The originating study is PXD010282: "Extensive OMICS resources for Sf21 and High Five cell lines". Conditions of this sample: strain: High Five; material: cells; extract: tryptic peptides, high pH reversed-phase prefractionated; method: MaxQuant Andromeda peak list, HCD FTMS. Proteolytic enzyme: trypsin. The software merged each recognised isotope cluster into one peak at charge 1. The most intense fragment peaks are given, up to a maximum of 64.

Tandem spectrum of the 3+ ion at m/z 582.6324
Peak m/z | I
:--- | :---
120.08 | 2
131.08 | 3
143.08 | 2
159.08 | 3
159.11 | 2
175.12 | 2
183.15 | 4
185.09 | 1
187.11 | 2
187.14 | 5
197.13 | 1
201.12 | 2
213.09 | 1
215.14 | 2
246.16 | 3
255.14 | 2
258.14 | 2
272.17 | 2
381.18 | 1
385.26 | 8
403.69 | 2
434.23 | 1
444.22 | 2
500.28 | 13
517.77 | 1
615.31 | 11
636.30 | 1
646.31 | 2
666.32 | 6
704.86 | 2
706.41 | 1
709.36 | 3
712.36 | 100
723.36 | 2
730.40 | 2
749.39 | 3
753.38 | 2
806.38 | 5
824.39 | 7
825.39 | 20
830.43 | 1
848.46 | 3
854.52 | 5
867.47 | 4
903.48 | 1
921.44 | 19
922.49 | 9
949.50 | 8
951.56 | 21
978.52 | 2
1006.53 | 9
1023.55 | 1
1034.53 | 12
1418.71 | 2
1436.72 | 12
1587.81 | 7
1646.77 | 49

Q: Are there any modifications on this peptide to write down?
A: Nope.

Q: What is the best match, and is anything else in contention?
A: SAERPPADPLPDDLPR
P(correct): 99%

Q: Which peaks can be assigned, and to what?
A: y1 at 175.12; y2 at 272.17; y3 at 385.26; y4 at 500.28; y5 at 615.31; y6 at 712.36; y14 at 1587.81; b2 at 159.08; b4 at 444.22; b7 at 709.36; b8 at 824.39; b9 at 921.44; b10 at 1034.53; b10++ at 517.77; y2-NH3 at 255.14; b8-H2O at 806.38; b8-H2O++ at 403.69; a2 at 131.08; a10 at 1006.53; int DP-CO at 185.09; int DP at 213.09; int PPAD at 381.18

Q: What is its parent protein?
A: Eukaryotic translation initiation factor 4B (LOC113503740, A0A7E5WMP7, Trichoplusia ni), residues 518 to 533.

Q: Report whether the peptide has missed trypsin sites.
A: The peptide contains none.